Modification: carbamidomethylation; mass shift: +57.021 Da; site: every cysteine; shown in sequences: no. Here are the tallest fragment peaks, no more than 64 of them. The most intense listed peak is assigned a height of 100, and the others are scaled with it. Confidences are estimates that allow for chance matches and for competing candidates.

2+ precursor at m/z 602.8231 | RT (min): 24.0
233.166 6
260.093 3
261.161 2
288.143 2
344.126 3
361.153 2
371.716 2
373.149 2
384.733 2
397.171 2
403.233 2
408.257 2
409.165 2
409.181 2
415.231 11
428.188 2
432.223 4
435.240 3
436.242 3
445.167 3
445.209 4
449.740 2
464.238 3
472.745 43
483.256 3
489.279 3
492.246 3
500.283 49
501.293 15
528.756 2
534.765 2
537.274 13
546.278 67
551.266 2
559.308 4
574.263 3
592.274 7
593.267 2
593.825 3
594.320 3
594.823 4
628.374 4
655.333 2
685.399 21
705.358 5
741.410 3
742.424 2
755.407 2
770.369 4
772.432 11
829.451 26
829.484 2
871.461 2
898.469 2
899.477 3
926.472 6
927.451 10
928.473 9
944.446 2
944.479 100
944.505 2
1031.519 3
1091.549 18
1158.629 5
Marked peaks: 403.233 [y3 +IDR] | 500.283 [y4 +P] | 628.374 [y5 +K] | 685.399 [y6 +G] | 772.432 [y7 +S] | 829.451 [y8 +G] | 415.231 [y8++] | 944.479 [y9 +N[Deamidated]] | 472.745 [y9++] | 1091.549 [y10 +F] | 546.278 [y10++] | 261.161 [b2 +IF] | 705.358 [b7] | 483.256 [y4-NH3] | 755.407 [y7-NH3] | 926.472 [y9-H2O] | 927.451 [y9-NH3] | 537.274 [y10-H2O++] | 898.469 [b9-NH3] | 449.740 [b9-NH3++] | 233.166 [a2]
Suggested sequence: IFN[Deamidated]GSGKPIDR
Certainty: 99%
Modifications: deamidation on N3
Formula: C53H85N15O17
Calculated mass: 1203.6248 Da
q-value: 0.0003
Residues the ladder does not order: I9-R11

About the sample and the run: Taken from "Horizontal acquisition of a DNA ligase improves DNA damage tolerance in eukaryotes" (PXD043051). organism=Adineta vaga. Peptides were produced with trypsin as the protease. Run on timsTOF Pro.